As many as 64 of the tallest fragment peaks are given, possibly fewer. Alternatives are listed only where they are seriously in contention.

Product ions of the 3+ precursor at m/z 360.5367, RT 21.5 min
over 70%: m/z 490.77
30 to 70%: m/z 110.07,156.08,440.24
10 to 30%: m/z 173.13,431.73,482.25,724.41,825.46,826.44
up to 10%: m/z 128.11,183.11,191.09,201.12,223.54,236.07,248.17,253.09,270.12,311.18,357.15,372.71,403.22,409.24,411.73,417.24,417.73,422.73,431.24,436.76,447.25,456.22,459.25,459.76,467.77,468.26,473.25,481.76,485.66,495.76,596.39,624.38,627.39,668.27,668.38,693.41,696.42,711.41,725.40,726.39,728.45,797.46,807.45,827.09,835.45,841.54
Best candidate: VTGPRLVSNH, 0.99
Theoretical neutral mass: 1078.5883 Da
Precursor mass error: -0.1 ppm
From protein: Filamin-A (FLNA, P21333)
Measured neutral mass: 1078.588 Da
Order taken from the database: P4-L6
Peak assignments: y9 2+ (490.77), y8 2+ (440.24), y1 (156.08), immonium H (110.07), y9-NH3 2+ (482.25), a2 (173.13), y8-NH3 2+ (431.73), y9-H2O 2+ (481.76), b2 (201.12), y3 (357.15), b6 (624.38), y7 2+ (411.73), y8-H2O 2+ (431.24), y2 (270.12), y7-NH3 2+ (403.22), y2-NH3 (253.09), y4 (456.22), a6 (596.39), b2-H2O (183.11), internal GPR (311.18)

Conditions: The material is from Homo sapiens. Note that fragmentation was by HCD.